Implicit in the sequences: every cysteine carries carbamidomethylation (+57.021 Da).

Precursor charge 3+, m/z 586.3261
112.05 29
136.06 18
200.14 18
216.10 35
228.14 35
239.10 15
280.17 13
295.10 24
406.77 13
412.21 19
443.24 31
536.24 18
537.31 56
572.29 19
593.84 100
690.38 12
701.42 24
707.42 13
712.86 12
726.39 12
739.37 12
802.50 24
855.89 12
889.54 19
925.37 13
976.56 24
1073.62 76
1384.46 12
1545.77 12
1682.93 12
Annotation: y8 at 701.42 | y9 at 802.50 | y11 at 976.56 | y12 at 1073.62 | y12++ at 537.31 | y13++ at 593.84 | y15++ at 707.42 | b3 at 216.10 | y18-NH3 at 1682.93 | internal AVG at 228.14
Interpretation: GASQNIIPSSTGAAKAVGK
Certainty: 0.90
Modifications: none; Theoretical neutral mass: 1755.9479 Da; Error: +4.9 ppm; Source protein: Glyceraldehyde-3-phosphate dehydrogenase A (gapA, P0A9B4); Residues: 199-217

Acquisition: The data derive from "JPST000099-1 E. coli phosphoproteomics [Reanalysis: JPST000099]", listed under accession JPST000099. The sample was prepared from Escherichia coli. Experimental condition: extract: phosphopeptide enrichment. The proteins underwent trypsin digestion. The data come from TripleTOF 5600.